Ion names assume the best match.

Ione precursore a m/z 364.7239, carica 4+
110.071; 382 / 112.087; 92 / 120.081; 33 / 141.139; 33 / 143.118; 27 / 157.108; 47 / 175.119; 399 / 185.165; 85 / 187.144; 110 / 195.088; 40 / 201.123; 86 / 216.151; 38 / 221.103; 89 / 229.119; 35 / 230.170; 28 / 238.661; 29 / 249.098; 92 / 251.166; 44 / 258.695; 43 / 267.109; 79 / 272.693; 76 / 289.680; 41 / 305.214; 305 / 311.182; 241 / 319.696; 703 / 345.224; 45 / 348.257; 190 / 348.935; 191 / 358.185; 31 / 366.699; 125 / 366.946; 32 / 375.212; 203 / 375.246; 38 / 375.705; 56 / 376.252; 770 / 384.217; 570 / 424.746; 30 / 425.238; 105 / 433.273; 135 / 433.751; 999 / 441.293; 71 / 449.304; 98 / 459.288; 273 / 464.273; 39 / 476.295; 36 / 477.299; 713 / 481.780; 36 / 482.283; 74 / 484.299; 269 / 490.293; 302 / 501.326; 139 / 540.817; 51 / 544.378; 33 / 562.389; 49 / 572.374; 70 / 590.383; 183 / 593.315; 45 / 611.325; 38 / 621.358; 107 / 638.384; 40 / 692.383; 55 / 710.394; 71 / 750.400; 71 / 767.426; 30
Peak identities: 175.119 = y1 | 501.326 = y4 | 251.166 = y4^2+ | 638.384 = y5 | 319.696 = y5^2+ | 767.426 = y6 | 384.217 = y6^2+ | 433.751 = y7^2+ | 490.293 = y8^2+ | 540.817 = y9^2+ | 376.252 = b1 | 477.299 = b2 | 590.383 = b3 | 157.108 = y1-H2O | 484.299 = y4-NH3 | 621.358 = y5-NH3 | 311.182 = y5-NH3^2+ | 750.400 = y6-NH3 | 375.212 = y6-H2O^2+ | 375.705 = y6-NH3^2+ | 424.746 = y7-H2O^2+ | 425.238 = y7-NH3^2+ | 481.780 = y8-NH3^2+ | 459.288 = b2-H2O | 572.374 = b3-H2O | 348.257 = a1 | 449.304 = a2 | 562.389 = a3 | 195.088 = internal-HG | 201.123 = internal-VE-CO | 229.119 = internal-VE | 249.098 = internal-EH-H2O | 267.109 = internal-EH | 464.273 = internal-HGIR | 110.071 = imm H | 112.087 = imm R-NH3 | 305.214 = intact tag
Rank 1: [TMTpro]-ATLVEHGIRR, 99%
Source protein: Acetyl-CoA carboxylase 1 (Acaca, Q5SWU9)
Organism: Mus musculus
Observed mass: 1454.866 Da
Residues the ladder does not order: G7-R9

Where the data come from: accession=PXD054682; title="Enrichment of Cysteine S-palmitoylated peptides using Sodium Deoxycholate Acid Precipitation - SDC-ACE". Species in the dataset: Acyrthosiphon pisum and Mus musculus. Experimental condition: material: tissue membrane protein fraction (pooled TMT mix of six tissues); tmt channels: kidney, heart, brain, liver, brown adipose tissue, white adipose tissue (2 replicates each), tissue mixture; extract: SDC-ACE enriched de-palmitoylated peptides; method: TMTpro labelling, high pH RP fractionation, Orbitrap Exploris 480, HCD; fraction: high pH fraction 05. Digested with trypsin. Which fragmentation method? HCD.